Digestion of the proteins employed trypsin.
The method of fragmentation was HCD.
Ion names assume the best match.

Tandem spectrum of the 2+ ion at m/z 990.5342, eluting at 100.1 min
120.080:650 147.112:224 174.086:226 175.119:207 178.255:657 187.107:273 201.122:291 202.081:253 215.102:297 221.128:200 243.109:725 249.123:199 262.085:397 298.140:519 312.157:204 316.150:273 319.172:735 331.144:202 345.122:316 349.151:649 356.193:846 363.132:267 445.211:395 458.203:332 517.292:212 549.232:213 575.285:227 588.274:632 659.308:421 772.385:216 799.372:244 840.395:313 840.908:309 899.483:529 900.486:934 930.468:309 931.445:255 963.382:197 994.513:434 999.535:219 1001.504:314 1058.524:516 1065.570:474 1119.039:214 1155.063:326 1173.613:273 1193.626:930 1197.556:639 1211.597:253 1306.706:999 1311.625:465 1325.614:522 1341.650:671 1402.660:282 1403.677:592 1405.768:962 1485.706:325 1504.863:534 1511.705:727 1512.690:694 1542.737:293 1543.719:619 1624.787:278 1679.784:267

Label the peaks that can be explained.
175.119 = y(1), 262.085 = b(2), 345.122 = b(3)-H2O, 363.132 = b(3), 458.203 = b(4)-H2O, 575.285 = b(5), 994.513 = y(9), 1065.570 = y(10), 1193.626 = y(11), 1306.706 = y(12), 1405.768 = y(13), 1504.863 = y(14)

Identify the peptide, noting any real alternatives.
M(ox)NTLVVIQASQGLATYVR
Confidence in the match: very strong, 99%
Probably co-isolated: NQLIWQSQNNADFFVR, charge 2, m/z 990.49; its peaks: 243.109 = b(2), 356.193 = b(3), 1197.556 = y(10), 1325.614 = y(11), 1511.705 = y(12), 1624.787 = y(13)